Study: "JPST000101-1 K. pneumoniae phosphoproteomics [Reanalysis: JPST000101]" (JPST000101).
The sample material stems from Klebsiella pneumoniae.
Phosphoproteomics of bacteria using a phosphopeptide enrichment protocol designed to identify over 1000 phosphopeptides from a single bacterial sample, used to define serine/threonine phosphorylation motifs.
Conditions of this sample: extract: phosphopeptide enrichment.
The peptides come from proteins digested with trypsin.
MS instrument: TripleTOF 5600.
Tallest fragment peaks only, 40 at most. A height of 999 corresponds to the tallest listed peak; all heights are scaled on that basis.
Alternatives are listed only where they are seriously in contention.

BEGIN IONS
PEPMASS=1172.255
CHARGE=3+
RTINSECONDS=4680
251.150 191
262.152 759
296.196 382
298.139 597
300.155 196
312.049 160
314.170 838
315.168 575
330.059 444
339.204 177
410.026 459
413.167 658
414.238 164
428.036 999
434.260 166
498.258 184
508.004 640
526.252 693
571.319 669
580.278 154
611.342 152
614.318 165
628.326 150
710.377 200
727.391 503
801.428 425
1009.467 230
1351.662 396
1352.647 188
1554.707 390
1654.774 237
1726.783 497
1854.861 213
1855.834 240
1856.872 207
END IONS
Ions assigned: 314.17 b3, 526.25 internal PAEDL, 571.32 y5, 413.17 internal PAED, 298.14 internal PAE, 315.17 internal SNL, 727.39 b7, 801.43 y7, 1351.66 y12, 296.20 internal PVV, 1654.77 y15, 1854.86 y17, 710.38 b7-NH3, 300.16 internal AEV, 434.26 y4, 614.32 b6
Putative peptide: LAEVSNLPVVPAEDLIEATSDC(cam)GAYVMVHSSLK
P(correct): 90%
Could also be: none found
Matched intensity: 52%
Precursor neutral mass: 3513.743 Da